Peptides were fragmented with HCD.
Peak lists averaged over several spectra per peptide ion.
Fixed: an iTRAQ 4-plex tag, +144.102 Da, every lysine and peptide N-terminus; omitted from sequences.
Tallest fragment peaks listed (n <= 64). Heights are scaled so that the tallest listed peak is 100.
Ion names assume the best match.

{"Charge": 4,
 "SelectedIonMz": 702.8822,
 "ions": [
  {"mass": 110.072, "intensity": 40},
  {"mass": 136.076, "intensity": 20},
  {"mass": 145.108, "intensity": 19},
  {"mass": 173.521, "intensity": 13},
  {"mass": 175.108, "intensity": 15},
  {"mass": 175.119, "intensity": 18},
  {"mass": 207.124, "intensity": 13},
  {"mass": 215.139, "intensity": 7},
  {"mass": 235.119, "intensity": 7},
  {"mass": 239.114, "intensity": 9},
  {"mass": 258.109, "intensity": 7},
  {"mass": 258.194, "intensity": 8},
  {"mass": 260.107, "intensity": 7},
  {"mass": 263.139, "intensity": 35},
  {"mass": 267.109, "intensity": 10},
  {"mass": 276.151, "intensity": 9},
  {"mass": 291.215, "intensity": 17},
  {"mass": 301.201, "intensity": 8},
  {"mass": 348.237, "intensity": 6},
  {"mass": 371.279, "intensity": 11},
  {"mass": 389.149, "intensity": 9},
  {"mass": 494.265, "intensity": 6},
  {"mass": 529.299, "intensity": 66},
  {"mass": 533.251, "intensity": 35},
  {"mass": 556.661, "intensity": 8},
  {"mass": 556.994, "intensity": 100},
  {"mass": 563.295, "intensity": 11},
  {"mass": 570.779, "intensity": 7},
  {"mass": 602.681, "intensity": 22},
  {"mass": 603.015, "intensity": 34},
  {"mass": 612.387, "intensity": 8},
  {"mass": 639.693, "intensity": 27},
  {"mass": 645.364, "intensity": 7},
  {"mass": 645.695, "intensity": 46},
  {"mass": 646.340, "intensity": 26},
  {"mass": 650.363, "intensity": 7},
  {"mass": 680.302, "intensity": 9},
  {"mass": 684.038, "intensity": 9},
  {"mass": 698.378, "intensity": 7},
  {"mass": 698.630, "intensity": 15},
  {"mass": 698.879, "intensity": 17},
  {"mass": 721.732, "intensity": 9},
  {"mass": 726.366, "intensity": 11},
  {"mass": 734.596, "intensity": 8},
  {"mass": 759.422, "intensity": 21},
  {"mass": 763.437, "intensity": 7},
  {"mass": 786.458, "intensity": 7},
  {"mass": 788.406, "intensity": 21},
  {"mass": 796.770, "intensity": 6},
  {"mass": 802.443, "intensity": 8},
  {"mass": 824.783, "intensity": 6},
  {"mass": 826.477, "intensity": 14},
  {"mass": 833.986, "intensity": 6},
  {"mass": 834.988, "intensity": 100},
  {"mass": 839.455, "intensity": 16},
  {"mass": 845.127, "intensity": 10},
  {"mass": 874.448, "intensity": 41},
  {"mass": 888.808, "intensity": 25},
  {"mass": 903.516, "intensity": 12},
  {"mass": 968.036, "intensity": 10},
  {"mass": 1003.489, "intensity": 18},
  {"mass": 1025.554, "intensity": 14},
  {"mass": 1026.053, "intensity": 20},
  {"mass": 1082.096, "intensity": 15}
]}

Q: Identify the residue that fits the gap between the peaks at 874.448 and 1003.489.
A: Spacing 129.041 -> glutamate (E), residue mass 129.043.

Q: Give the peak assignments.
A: y1 +R at 175.119; y4 +PQY at 563.295; y6 +PQ at 788.406; y8 2+ +IR at 529.299; y10 2+ +IE at 650.363; y11 2+ +K at 786.458; y12 2+ +P at 834.988; y12 3+ at 556.994; y13 2+ +H at 903.516; y13 3+ at 602.681; y14 2+ +E at 968.036; y14 3+ at 645.695; y15 2+ +D at 1025.554; y15 3+ at 684.038; y16 2+ +I at 1082.096; y16 3+ at 721.732; y18 3+ +EI at 802.443; y19 3+ +Q at 845.127; b1 +M at 276.151; b3 +QE at 533.251; b4 +I at 646.340; b5 +I at 759.422; b6 +D at 874.448; b7 +E at 1003.489; b8 2+ +H at 570.779; y12-NH3 2+ at 826.477; precursor-H2O 4+ at 698.378; precursor-NH3 4+ at 698.630; int(HP-CO) at 207.124; int(HP) at 235.119; int(EH-CO) at 239.114; int(QE) at 258.109; int(EH) at 267.109; int(PKIE) at 612.387; immonium H at 110.072; immonium Y at 136.076; intact tag at 145.108; y13 3+ isotope at 603.015; precursor-NH3 4+ isotope at 698.879; y15 2+ isotope at 1026.053

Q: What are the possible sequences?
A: MQEIIDEHPKIEIRPQPQYR (99%)

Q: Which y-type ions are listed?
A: y1, y4, y6, y8, y10, y11, y12, y13, y14, y15, y16, y18 and y19.

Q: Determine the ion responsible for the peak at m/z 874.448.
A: m/z 874.448 is identified as b6, representing the first 6 residues (MQEIID), charge 1+.

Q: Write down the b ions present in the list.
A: b1, b3, b4, b5, b6, b7 and b8.